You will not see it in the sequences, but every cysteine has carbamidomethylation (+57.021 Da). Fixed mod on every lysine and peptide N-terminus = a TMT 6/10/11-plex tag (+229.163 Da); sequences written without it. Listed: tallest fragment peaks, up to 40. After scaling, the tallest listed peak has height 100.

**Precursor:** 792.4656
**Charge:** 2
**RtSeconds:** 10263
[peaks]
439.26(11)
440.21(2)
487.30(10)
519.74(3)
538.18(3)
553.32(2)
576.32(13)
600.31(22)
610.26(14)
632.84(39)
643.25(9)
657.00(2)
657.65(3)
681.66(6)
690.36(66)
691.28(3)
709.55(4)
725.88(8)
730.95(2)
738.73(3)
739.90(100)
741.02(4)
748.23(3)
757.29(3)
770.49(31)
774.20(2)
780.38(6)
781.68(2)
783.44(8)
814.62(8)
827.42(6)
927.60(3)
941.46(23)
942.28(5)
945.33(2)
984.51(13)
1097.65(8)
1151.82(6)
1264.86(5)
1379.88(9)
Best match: GSILGLGNPLLDVS [firm, 99%]
Theoretical neutral mass: 1582.9133 Da
Precursor mass error: +2.1 ppm
Bonds covered: 9 of 13
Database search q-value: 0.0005
Species: Paratrimastix pyriformis
Measured neutral mass: 1582.917 Da
Cleavage: one end was not made by the enzyme
Fragment matches:
643.25 → y6
757.29 → y7
814.62 → y8
927.60 → y9
984.51 → y10
1097.65 → y11
487.30 → b3
600.31 → b4
657.65 → b5
770.49 → b6
827.42 → b7
941.46 → b8
1151.82 → b10
1264.86 → b11
1379.88 → b12
783.44 → precursor-H2O^2
942.28 → b8 M+1

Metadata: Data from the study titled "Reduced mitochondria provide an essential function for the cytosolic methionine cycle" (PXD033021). Biological source: Paratrimastix pyriformis. Sample conditions: material: cells; tmt channels: differential centrifugation subcellular fractions (LOPIT). For digestion, trypsin was used. Acquisition details: instrument Orbitrap Fusion, fragmentation CID. MS2 resolution: low (0.5 m/z tolerance).